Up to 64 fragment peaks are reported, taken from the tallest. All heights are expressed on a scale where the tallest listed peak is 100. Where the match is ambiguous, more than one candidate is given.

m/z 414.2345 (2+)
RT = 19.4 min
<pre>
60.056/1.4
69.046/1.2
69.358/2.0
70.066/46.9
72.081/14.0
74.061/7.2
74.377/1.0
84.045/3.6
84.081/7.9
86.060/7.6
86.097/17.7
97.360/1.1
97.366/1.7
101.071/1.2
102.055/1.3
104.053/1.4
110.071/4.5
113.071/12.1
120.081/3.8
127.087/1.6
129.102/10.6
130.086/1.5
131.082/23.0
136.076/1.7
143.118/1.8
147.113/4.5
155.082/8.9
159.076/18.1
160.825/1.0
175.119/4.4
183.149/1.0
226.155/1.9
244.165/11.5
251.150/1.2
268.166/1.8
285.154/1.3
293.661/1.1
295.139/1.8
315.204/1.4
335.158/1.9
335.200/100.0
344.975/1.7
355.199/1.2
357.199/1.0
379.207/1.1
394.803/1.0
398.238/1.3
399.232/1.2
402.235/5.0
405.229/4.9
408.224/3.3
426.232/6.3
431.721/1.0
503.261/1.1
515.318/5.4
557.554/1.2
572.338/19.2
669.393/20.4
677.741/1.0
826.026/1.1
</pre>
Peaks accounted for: y1+ +K 147.113, y2+ +P 244.165, y3+ +A 315.204, y4+ +S 402.235, y5+ +L 515.318, y6+ +G 572.338, y7+ +P 669.393, y7++ 335.200, b2+ +GT 159.076, b5+ +PGL 426.232, y1-H2O+ 129.102, y1-NH3+ 130.086, y2-H2O+ 226.155, b4-H2O+ 295.139, b5-H2O+ 408.224, a2+ 131.082, a5+ 398.238, precursor-H2O++ 405.229, internal PG-CO 127.087, internal PG 155.082, internal PGL 268.166, internal PGLS 355.199, immonium P 70.066, immonium T 74.061, immonium K-NH3 84.081, immonium L/I 86.097
Candidate: GTPGLSAPK
Confidence: 0.99
Mods: none
Molecular formula: C36H62N10O12
Monoisotopic mass: 826.4549 Da
Precursor error: -0.5 ppm
Bond coverage: 7 of 8
From protein: glutaryl-CoA dehydrogenase (ETF) (Pden_4412, A1BAD2)
Position in protein: 209-217
Order not shown by the fragments: G1-T2

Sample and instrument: The origin of the sample is Paracoccus denitrificans SD1. Experimental condition: material: cells. Proteins were subjected to digestion with trypsin. Mass spectrometer: Orbitrap Exploris 480. Fragmentation method: HCD.